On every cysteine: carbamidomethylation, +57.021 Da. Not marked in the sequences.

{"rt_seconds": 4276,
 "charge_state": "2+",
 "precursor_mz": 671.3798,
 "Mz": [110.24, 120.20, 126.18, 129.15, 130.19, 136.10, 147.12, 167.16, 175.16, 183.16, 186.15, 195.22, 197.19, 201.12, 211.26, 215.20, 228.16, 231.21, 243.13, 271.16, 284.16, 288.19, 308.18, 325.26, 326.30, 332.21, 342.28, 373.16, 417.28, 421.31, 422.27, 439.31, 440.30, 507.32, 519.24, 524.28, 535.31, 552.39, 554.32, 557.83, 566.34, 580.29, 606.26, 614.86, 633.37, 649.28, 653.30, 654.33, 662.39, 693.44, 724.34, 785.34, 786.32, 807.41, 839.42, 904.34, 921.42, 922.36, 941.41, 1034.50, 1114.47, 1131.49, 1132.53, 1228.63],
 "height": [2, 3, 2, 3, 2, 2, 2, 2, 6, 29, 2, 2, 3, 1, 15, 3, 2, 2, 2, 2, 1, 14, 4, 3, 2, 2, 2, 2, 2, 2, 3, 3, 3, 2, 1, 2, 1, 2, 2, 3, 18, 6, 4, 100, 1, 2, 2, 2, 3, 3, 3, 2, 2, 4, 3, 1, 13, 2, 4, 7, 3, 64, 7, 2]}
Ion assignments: imm. Y 136.10, y1 175.16, a2 183.16, b2 211.26, y2 288.19, b3 308.18, b5 535.31, y9^2 566.34, y4 580.29, y10^2 614.86, prec-H2O^2 662.39, y5 693.44, y6 807.41, y7 921.42, y7 13C 922.36, y8 1034.50, y9-NH3 1114.47, y9 1131.49, y9 13C 1132.53
Peptide candidates:
1. LPPLNNIYELR (very high, 99%)
Formula: C62H100N16O17; Bond coverage: 9 of 10; Observed mass: 1340.745 Da; Residues whose order the peaks leave open: Y8-E9

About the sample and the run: The sample material stems from Salmonella phage SPN3US. Sample details: material: cells; medium: M9CA medium with glucose. Protein cleavage by trypsin. What were the spectra measured on? Orbitrap Fusion Lumos. Low-resolution MS/MS; allow 0.5 m/z on fragment masses.